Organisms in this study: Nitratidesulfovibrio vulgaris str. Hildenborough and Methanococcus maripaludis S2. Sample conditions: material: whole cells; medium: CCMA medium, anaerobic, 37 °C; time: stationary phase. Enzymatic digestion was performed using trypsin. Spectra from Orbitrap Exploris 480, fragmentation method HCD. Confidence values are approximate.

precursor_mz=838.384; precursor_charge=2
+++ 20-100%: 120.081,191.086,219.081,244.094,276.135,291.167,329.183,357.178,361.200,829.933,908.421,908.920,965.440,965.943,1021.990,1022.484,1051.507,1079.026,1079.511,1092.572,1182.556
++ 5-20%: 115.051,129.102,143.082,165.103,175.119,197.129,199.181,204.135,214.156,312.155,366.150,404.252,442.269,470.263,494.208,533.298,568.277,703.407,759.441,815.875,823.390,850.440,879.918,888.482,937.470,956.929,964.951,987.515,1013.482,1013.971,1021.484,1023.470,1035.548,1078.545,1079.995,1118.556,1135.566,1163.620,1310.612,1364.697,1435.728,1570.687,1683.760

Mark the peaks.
{"imm(F)": 120.081, "y1-H2O": 129.102, "a2": 191.086, "y2": 204.135, "b2": 219.081, "y3": 291.167, "b3": 366.150, "y4": 404.252, "b4": 494.208, "y5": 533.298, "y7": 703.407, "y8": 850.440, "y9": 937.470, "y10-CH4SO": 987.515, "y10": 1051.507, "y11-CH4SO": 1118.556, "y11": 1182.556, "y12": 1310.612}

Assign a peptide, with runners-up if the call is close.
- SMFQMNSM(ox)GLEISGK (prob. 0.99)
Probable second peptide in the scan: QIASNAGFEGSIVVER/2 at m/z 838.94, with y1 175.119, y7 759.441, y8 888.482, y9 1035.548, y10 1092.572, y14 1435.728